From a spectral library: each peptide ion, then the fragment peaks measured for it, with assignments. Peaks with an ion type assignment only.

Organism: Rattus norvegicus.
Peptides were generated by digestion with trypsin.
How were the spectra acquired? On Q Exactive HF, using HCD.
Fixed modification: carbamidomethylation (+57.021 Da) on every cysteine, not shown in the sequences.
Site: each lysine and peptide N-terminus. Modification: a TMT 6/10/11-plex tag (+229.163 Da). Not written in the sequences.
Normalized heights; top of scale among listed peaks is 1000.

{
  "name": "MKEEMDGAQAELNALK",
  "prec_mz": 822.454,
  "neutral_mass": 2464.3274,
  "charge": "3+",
  "ions": {"101.071": [91, "imm Q"],"230.170": [471, "intact tag"],"376.276": [1000, "y1"],"424.259": [92, "b3^2"],"488.779": [141, "b4^2"],"489.359": [586, "y2"],"554.306": [73, "b5^2"],"560.397": [441, "y3"],"611.815": [709, "b6^2"],"640.322": [166, "b7^2"],"675.844": [323, "b8^2"],"739.874": [744, "b9^2"],"775.393": [476, "b10^2"],"787.525": [298, "y5"],"816.779": [425, "p-NH3^3"],"831.405": [95, "b11-NH3^2"],"839.915": [814, "b11^2"],"896.457": [286, "b12^2"],"916.566": [357, "y6"],"953.482": [295, "b13^2"],"987.603": [350, "y7"],"988.993": [100, "b14^2"],"1045.527": [78, "b15^2"],"1098.627": [274, "y8-NH3"],"1115.650": [78, "y8"],"1243.706": [142, "y10"],"1244.713": [157, "y10 iso1"],"1350.675": [100, "b8"]}
}
Probability: 99%

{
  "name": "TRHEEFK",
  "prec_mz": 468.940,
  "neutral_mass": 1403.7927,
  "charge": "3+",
  "ions": {"102.055": [194, "imm E"],"110.072": [791, "imm H"],"230.170": [1000, "intact tag"],"244.163": [141, "b2^2"],"304.180": [368, "b3-NH3^2"],"331.219": [233, "b1"],"368.700": [405, "b4-NH3^2"],"376.277": [690, "y1"],"377.213": [314, "b4^2"],"433.225": [157, "b5-NH3^2"],"441.736": [344, "b5^2"],"450.746": [131, "y5-H2O^2"],"459.747": [324, "y5^2"],"463.264": [621, "p-NH3^3"],"487.321": [327, "b2"],"523.346": [823, "y2"],"607.345": [240, "b3-NH3"],"652.387": [652, "y3"],"781.428": [430, "y4"]}
}
Probability: 99%